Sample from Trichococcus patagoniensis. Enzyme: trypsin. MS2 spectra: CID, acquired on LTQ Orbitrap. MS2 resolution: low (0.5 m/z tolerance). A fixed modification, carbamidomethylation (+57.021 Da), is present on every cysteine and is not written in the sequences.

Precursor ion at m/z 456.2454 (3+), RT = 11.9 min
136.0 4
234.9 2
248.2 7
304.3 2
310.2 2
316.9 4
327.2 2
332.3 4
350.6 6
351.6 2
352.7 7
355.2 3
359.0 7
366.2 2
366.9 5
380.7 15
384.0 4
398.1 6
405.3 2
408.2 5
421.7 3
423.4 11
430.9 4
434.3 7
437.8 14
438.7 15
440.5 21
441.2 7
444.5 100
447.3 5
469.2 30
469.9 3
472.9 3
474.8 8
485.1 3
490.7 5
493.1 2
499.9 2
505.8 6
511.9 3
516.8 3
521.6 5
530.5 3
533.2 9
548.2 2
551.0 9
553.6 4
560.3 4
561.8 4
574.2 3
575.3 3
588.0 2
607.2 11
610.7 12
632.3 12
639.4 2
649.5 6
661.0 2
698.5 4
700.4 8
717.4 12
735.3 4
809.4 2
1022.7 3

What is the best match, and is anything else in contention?
KVVAAYQTEETK
Match confidence: almost certain, 99%

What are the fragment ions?
| m/z | ion |
|---|---|
| 136.0 | imm(Y) |
| 248.2 | y2 |
| 327.2 | b3 |
| 380.7 | b7^2 |
| 398.1 | b4 |
| 469.2 | b5 |
| 485.1 | y8^2 |
| 560.3 | b10^2 |
| 607.2 | y5 |
| 610.7 | b11^2 or y11-18^2 |
| 632.3 | b6 |
| 735.3 | y6 |

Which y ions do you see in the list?
y2, y5, y6 and y8.

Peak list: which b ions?
b3, b4, b5, b6, b7 and b10.